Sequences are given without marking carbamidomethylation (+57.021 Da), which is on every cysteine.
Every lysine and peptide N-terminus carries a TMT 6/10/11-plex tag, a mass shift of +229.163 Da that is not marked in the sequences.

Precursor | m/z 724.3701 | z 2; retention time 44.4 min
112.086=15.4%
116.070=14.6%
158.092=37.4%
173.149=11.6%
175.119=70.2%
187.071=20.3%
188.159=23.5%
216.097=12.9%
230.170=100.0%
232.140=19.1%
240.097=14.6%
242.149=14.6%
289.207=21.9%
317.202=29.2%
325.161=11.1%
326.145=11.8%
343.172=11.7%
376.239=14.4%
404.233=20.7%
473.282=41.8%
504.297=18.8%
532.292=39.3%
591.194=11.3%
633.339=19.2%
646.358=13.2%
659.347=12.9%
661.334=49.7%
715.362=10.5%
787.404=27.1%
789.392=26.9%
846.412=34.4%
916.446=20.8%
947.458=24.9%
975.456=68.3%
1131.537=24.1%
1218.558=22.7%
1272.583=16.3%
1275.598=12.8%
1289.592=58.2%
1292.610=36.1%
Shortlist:
1. SSQEQGELQGR, 99%
Modified residues: only the fixed ones | Formula: C55[13C]4H99N18[15N]O23 | Share of listed intensity explained: 76% | Cleavages seen: 9 of 10 | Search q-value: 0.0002 | Protein match: Huntingtin-interacting protein 1-related protein (HIP1R, O75146) | Protein positions: 591-601
Labelled peaks: intact tag = 230.170, y1+ = 175.119, b7+ = 975.456, b4+ = 661.334, y4+ = 473.282, b3+ = 532.292, y1-NH3+ = 158.092, b6+ = 846.412, b1+ = 317.202, y7+ = 787.404, b5+ = 789.392, a7+ = 947.458, y10+ = 1131.537, a1+ = 289.207, y8+ = 916.446, b2+ = 404.233, GE internal = 187.071, a4+ = 633.339, y2+ = 232.140, a3+ = 504.297, Imm-R-NH3 = 112.086, LQ internal = 242.149, a2+ = 376.239, y6+ = 659.347, SQ internal = 216.097, y3-NH3+ = 343.172, parent-H2O++ = 715.362

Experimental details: Sample: Homo sapiens. Experimental condition: strain: MIA PaCa-2; material: cells. The proteins were cleaved with trypsin. Data were collected on Q Exactive.